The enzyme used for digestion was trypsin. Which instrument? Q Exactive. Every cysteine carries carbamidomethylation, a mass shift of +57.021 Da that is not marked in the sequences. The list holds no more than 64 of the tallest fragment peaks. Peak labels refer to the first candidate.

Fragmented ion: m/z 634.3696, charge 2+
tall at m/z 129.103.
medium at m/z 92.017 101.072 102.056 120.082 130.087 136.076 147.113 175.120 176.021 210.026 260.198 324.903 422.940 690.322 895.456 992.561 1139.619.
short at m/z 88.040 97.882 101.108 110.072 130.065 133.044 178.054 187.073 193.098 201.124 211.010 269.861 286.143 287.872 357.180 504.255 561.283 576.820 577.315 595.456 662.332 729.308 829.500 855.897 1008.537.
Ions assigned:
- 147.11: y1+ +K
- 260.20: y2+ +L
- 829.50: y7+
- 992.56: y8+ +Y
- 1139.62: y9+ +F
- 895.46: b7+
- 1008.54: b8+ +L
- 129.10: y1-H2O+
- 130.09: y1-NH3+
- 101.11: a1+
- 102.06: E immonium
- 120.08: F immonium
- 136.08: Y immonium
Leading candidate: KFYEEVVLLK
Match probability: 99%
Modified residues: none; Molecular formula: C62H98N12O16; Precursor error: +1.8 ppm; Residues whose order the peaks leave open: E4-V7